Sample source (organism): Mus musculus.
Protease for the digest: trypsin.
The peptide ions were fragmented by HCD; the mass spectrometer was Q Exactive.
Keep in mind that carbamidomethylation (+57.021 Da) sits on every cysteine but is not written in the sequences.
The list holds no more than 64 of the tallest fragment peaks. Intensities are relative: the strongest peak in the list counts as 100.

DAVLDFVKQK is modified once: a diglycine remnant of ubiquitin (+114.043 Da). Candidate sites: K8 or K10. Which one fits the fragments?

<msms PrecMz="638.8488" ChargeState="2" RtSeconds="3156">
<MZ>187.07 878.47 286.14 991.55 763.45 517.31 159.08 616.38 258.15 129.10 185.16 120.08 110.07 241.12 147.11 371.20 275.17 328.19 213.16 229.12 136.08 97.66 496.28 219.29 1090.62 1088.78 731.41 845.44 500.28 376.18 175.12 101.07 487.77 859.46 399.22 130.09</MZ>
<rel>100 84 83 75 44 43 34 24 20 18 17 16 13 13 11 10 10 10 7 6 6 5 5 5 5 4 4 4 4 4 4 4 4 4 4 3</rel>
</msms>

Modified at K8: DAVLDFVK[+114.0429]QK. Compatible with y1 at 147.11 and y2 at 275.17: K8. Not compatible: K10.

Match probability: 0.99
Peak assignments: 101.07: immonium Q | 120.08: immonium F | 129.10: y1-H2O | 130.09: y1-NH3 | 147.11: y1 | 159.08: a2 | 185.16: internal-VL-CO | 187.07: b2 | 213.16: internal-VL | 229.12: internal-LD | 258.15: a3 | 275.17: y2 | 286.14: b3 | 328.19: internal-VLD | 371.20: internal-K[+114.0429]Q | 376.18: internal-LDF | 399.22: b4 | 487.77: y7-NH3++ | 496.28: y7++ | 500.28: y3-NH3 | 517.31: y3 | 616.38: y4 | 763.45: y5 | 878.47: y6 | 991.55: y7 | 1090.62: y8